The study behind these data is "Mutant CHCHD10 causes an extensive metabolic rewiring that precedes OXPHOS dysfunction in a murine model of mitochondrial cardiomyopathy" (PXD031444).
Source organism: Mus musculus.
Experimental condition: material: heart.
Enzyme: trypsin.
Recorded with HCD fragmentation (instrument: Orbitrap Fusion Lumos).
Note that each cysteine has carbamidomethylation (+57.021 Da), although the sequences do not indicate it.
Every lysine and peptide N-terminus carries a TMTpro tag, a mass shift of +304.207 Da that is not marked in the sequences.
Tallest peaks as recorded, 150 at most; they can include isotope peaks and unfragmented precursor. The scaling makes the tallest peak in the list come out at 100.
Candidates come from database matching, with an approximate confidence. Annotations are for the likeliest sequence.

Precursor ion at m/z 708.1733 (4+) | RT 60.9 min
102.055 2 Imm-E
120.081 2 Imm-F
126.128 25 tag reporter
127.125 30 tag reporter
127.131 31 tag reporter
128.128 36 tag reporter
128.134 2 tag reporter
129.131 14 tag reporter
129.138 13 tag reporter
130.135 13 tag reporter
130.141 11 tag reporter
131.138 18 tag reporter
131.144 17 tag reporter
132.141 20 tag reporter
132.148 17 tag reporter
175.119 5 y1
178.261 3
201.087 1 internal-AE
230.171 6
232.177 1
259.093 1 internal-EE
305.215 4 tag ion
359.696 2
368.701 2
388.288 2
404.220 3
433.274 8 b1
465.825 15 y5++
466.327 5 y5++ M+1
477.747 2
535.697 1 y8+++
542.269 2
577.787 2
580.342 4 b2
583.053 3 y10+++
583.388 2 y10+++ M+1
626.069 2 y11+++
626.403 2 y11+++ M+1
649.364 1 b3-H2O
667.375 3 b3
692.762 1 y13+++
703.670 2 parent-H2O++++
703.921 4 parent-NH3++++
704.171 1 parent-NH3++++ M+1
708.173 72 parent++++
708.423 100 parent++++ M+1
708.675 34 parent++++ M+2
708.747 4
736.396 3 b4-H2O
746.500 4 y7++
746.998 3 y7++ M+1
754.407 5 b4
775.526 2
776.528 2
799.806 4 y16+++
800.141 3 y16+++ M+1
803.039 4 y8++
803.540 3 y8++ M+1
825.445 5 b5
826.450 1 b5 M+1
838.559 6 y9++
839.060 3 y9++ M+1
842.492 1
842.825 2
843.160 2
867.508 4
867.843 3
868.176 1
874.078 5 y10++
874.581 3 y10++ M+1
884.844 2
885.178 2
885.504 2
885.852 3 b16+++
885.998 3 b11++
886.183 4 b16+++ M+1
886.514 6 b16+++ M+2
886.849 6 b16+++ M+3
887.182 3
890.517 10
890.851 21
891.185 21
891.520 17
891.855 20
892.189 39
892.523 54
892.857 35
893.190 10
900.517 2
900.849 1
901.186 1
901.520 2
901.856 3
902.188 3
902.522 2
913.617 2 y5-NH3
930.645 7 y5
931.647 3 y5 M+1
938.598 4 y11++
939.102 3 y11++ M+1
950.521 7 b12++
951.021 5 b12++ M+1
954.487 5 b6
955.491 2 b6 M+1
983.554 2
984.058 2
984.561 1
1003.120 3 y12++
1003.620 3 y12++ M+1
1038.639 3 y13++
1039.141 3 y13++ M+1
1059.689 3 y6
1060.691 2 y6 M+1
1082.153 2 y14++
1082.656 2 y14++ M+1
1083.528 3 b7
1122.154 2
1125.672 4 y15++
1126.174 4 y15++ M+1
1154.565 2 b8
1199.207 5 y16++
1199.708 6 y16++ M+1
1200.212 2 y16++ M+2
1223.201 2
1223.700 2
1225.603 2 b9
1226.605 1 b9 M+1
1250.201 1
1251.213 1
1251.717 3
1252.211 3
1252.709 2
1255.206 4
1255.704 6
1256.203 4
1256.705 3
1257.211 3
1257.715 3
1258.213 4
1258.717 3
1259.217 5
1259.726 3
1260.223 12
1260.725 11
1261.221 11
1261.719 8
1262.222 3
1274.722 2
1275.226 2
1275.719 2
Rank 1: QFSSAEEAALKEPIIKR - 99%
Chemical formula: C109[13C]21H216N26[15N]6O36; Share of listed intensity explained: 63%; Backbone bonds with an ion: 13 of 16; Residues whose order the peaks leave open: P13-K16